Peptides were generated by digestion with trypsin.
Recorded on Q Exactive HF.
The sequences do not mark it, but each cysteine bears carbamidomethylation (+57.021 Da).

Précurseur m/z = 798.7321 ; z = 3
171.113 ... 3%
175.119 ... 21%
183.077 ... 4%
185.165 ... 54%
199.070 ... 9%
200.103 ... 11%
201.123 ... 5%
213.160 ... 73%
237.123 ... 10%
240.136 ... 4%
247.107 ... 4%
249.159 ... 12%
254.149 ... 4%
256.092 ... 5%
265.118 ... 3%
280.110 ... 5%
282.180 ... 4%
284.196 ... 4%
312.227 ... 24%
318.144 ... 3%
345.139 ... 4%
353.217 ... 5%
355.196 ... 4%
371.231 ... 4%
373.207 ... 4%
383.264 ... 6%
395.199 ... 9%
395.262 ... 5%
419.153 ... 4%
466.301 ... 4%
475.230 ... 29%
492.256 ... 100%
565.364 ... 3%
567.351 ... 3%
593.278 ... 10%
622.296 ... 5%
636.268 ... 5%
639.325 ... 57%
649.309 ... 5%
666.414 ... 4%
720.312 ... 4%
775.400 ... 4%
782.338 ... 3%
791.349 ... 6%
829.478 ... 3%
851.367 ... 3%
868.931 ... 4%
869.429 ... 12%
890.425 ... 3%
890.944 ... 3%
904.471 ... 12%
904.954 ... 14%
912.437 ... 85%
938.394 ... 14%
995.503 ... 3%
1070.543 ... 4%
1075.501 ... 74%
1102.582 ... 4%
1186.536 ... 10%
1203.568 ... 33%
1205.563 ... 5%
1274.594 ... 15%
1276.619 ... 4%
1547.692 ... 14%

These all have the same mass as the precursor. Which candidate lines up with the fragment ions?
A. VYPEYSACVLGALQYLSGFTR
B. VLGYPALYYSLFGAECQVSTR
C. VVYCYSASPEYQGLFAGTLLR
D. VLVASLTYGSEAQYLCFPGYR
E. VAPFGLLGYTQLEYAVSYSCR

The answer is D.

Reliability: 99%
Peak identities:
* 175.119 = y1
* 395.199 = y3
* 492.256 = y4
* 639.325 = y5
* 912.437 = y7
* 1075.501 = y8
* 1203.568 = y9
* 1274.594 = y10
* 1547.692 = y13
* 213.160 = b2
* 312.227 = b3
* 383.264 = b4
* 475.230 = y4-NH3
* 622.296 = y5-NH3
* 1186.536 = y9-NH3
* 666.414 = b7-H2O
* 829.478 = b8-H2O
* 1102.582 = b11-H2O
* 185.165 = a2
* 171.113 = VA internal
* 200.103 = AQ internal
* 201.123 = SL internal
* 237.123 = TY-CO internal
* 247.107 = TY-H2O internal
* 265.118 = TY internal
* 284.196 = LVA internal
* 318.144 = PGY internal
* 345.139 = GSEA internal
* 373.207 = ASLT internal